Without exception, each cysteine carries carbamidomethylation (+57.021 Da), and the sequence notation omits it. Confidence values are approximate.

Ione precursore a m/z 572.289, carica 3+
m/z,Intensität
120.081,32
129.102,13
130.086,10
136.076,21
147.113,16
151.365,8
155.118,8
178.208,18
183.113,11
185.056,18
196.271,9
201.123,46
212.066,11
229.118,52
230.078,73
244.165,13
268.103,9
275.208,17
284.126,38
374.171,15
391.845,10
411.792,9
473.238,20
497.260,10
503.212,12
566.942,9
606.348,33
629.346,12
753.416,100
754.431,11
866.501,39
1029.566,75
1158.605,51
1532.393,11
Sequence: DNVEVEYIFTTEKK
Certainty: very high
Close rivals: none
Explained intensity: 72%
Cleavages seen: 9 of 13
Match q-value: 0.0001
From protein: Uncharacterized protein LOC113492256 (LOC113492256, A0A7E5VB19)
Protein positions: 66-79
Organism: Trichoplusia ni
Labelled peaks: immonium F 120.08, y1-H2O 129.10, y1-NH3 130.09, immonium Y 136.08, y1 147.11, internal VE-CO 201.12, b2-H2O 212.07, internal VE 229.12, b2 230.08, y2 275.21, y5 606.35, y10^2+ 629.35, y6 753.42, y7 866.50, y8 1029.57, y9 1158.61

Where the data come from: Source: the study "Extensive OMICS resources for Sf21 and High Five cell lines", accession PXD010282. The study's record names Spodoptera frugiperda and Trichoplusia ni. Experimental condition: strain: High Five; material: cells; extract: tryptic peptides, high pH reversed-phase prefractionated; method: MaxQuant Andromeda peak list, HCD FTMS. The proteins underwent trypsin digestion. These are deconvoluted peaks, so an ion of higher charge, the precursor included, can appear at its 1+ m/z.